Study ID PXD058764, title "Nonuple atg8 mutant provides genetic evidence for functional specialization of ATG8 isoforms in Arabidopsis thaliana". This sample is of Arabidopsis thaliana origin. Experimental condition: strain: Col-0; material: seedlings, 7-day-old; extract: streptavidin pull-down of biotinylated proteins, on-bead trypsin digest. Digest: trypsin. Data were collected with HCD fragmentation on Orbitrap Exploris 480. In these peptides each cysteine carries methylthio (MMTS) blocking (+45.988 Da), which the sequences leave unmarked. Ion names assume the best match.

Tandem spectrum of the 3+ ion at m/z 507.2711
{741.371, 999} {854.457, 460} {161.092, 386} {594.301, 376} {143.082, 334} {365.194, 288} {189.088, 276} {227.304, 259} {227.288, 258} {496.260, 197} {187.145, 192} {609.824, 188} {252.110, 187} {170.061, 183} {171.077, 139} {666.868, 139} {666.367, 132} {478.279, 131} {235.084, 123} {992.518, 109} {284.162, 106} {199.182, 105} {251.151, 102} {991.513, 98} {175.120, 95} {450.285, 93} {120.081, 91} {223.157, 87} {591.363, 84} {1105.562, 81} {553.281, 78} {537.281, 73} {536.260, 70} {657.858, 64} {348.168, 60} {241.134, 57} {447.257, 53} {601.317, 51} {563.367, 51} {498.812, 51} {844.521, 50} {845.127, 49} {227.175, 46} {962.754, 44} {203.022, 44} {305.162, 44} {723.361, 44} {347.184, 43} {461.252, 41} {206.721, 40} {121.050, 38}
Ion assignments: 120.081 -> immonium F, 161.092 -> a2, 171.077 -> b2-H2O, 175.120 -> y1, 189.088 -> b2, 199.182 -> LL-CO internal, 223.157 -> HL-CO internal, 227.175 -> LL internal, 251.151 -> HL internal, 252.110 -> NH internal, 284.162 -> b3-H2O, 305.162 -> y2-NH3, 365.194 -> LNH internal, 478.279 -> LLNH internal, 496.260 -> y8 2+, 537.281 -> y4, 553.281 -> y9 2+, 594.301 -> y5, 601.317 -> y10-NH3 2+, 609.824 -> y10 2+, 657.858 -> y11-NH3 2+, 723.361 -> y6-H2O, 741.371 -> y6, 854.457 -> y7, 991.513 -> y8, 992.518 -> y8 iso1, 1105.562 -> y9
Matches:
1) STLLNHLFGTNFR, 99%
Precursor error: -1.9 ppm | Matched intensity: 66% | Cleavages seen: 9 of 12 | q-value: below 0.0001